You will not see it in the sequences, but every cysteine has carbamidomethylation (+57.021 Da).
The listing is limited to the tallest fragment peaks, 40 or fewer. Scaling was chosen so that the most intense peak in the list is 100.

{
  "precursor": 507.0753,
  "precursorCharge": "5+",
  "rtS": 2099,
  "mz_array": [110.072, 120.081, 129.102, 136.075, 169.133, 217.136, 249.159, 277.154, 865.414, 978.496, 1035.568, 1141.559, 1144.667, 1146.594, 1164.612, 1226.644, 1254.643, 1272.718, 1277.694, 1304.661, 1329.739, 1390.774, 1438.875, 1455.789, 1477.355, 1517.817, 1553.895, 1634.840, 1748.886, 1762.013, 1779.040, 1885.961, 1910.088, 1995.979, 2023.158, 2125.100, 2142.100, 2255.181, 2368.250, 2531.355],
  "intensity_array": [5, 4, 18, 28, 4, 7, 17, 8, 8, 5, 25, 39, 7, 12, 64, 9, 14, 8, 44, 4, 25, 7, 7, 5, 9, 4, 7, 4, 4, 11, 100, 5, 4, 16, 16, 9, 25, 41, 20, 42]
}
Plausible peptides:
1. YLIKQHNEDILEYKRRNGLE (confident, 99%)
Molecular formula: C112H179N33O34
Calculated monoisotopic mass: 2530.3292 Da
Cleavages seen: 10 of 19
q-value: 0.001
Source protein: NADH dehydrogenase [ubiquinone] 1 subunit C1, mitochondrial (NDUFC1, O43677)
Annotation:
110.072,imm. H
136.075,imm. Y
249.159,a2
277.154,b2
1035.568,y8
1141.559,b9
1146.594,y9-H2O
1164.612,y9
1226.644,a10
1254.643,b10
1277.694,y10
1390.774,y11
1634.840,y13
1748.886,y14
1885.961,y15
1995.979,y16-H2O
2142.100,y17
2255.181,y18
2368.250,y19

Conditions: Sample: Homo sapiens. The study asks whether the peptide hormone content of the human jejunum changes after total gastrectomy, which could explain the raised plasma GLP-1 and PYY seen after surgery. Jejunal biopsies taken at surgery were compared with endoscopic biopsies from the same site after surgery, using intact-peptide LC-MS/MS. Experimental condition: material: jejunum biopsy tissue; extract: peptides, guanidine HCl homogenate, acetonitrile precipitation, HLB solid phase extraction, reduced and alkylated. No protease digestion was performed before the peptides were measured. Spectrometer: Q Exactive.